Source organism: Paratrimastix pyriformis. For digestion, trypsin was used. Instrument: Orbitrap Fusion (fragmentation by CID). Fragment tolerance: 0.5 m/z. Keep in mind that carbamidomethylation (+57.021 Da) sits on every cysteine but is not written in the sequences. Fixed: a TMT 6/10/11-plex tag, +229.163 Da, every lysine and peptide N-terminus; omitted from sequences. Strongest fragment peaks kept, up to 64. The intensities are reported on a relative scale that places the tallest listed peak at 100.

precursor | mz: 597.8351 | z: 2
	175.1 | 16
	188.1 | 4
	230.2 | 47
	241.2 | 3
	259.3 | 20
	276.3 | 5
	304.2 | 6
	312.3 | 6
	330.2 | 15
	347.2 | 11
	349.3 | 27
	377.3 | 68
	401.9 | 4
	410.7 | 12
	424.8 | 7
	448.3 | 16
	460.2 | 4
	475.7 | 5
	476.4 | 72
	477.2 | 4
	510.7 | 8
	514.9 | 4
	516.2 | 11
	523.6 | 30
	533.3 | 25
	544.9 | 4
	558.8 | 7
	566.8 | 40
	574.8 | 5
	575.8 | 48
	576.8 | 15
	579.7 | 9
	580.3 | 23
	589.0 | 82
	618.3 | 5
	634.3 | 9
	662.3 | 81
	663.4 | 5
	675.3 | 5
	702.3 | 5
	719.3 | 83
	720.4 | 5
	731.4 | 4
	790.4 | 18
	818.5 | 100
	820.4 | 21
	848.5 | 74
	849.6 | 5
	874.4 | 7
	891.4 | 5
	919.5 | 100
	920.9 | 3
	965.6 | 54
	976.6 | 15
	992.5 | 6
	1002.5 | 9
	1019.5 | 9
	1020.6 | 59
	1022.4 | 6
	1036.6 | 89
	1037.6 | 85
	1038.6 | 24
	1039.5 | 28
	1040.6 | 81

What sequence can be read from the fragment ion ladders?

A precursor at m/z 597.8351 with charge 2+ means a neutral mass of 1193.656 Da.

y ladder, read from the C-terminal end, beginning with water plus a proton (19.018):
y1 175.1: +156.1 = R
y2 276.3: +101.2 = T
y3 347.2: +70.9 = A
y4 533.3: +186.1 = W
y5 719.3: +186.0 = W
y6 818.5: +99.2 = V
Gap from the last y ion to MH+: 376.2 = F with the terminal +229.16

For the b series, read from the N-terminus and start from a proton (1.007):
b1 377.3: +376.3 = F with the terminal +229.16
b2 476.4: +99.1 = V
b3 662.3: +185.9 = W
b4 848.5: +186.2 = W
b5 919.5: +71.0 = A
b6 1020.6: +101.1 = T
MH+ less water exceeds the last b ion by 156.1, corresponding to R

The peptide matched here is FVWWATR; its mass is calculated as 1193.655 Da.

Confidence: confident
Ions assigned:
175.1,y1
276.3,y2
330.2,y3-NH3
347.2,y3
349.3,a1
377.3,b1
448.3,a2
476.4,b2
477.2,b2 isotope
516.2,y4-NH3
533.3,y4
589.0,precursor-H2O 2+
634.3,a3
662.3,b3
663.4,b3 isotope
702.3,y5-NH3
719.3,y5
720.4,y5 isotope
818.5,y6
820.4,a4
848.5,b4
849.6,b4 isotope
919.5,b5
992.5,a6
1002.5,b6-H2O
1020.6,b6